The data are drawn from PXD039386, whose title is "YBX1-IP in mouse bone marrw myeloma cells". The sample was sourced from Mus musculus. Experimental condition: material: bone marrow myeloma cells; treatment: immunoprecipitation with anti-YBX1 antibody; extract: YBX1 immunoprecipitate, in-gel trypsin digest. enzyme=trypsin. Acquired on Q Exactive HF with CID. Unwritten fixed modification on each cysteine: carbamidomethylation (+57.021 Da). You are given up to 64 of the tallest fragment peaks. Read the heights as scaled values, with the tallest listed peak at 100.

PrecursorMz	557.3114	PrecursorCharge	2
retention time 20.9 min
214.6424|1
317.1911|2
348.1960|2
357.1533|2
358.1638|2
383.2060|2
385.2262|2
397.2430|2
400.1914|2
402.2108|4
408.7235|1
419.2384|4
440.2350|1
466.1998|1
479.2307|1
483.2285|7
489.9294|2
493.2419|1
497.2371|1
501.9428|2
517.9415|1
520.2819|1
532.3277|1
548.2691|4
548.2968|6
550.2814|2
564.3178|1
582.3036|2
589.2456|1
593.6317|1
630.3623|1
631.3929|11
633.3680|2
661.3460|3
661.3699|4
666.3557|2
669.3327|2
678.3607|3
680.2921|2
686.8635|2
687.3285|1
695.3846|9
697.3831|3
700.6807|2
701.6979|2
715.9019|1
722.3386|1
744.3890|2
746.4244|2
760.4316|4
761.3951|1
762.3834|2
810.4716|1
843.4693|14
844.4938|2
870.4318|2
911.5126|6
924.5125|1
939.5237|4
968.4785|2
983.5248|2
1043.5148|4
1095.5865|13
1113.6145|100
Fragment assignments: 348.1960 -> b(6)++ | 402.2108 -> y(3)-NH3 | 419.2384 -> y(3) | 466.1998 -> b(4)-NH3 | 483.2285 -> b(4) | 532.3277 -> y(4) | 548.2968 -> p-H2O++ | 582.3036 -> b(5) | 631.3929 -> y(5) | 678.3607 -> b(6)-NH3 | 695.3846 -> b(6) | 746.4244 -> y(6) | 843.4693 -> y(7) | 1113.6145 -> p
Top candidate: NRPDVLPFR (near certain, 99%)
Modified residues: none; Calculated mass: 1112.6091 Da; Precursor error: -0.7 ppm; Intensity explained: 59%; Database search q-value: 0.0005; Protein: Cingulin-like protein 1 (Cgnl1, Q6AW69); Organism: Mus musculus; Precursor neutral mass: 1112.608 Da; Order not shown by the fragments: N1-R2, P7-R9